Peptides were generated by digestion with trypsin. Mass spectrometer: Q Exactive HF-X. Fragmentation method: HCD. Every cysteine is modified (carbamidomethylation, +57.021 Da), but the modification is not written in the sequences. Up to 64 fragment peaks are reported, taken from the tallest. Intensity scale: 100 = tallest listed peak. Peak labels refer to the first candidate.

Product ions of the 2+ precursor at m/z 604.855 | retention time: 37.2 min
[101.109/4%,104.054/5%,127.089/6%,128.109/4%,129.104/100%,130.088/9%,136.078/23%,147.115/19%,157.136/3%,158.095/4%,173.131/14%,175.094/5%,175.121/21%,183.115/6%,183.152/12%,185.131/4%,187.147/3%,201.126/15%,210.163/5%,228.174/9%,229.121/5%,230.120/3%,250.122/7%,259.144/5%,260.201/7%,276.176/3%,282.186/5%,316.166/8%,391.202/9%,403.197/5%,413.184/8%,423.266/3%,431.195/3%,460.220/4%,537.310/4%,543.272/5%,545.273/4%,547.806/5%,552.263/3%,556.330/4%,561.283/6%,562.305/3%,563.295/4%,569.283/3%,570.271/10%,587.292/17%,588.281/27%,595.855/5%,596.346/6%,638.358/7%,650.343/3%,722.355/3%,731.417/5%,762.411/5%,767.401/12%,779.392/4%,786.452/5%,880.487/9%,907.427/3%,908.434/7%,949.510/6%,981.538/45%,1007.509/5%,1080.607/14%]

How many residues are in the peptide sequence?
Length: 10 residues.

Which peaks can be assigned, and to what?
y1 (147.115), y2 (260.201), y3 (423.266), y4 (537.310), y5 (638.358), y6 (767.401), y7 (880.487), y8 (981.538), y9 (1080.607), b2 (228.174), b7 (786.452), b8 (949.510), y1-H2O (129.104), y1-NH3 (130.088), b2-H2O (210.163), a1 (101.109), precursor-H2O²⁺ (595.855), precursor-NH3²⁺ (596.346), internal NYL (391.202), imm. Y (136.078)

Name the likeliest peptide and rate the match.
KVTIETNYLK - 99%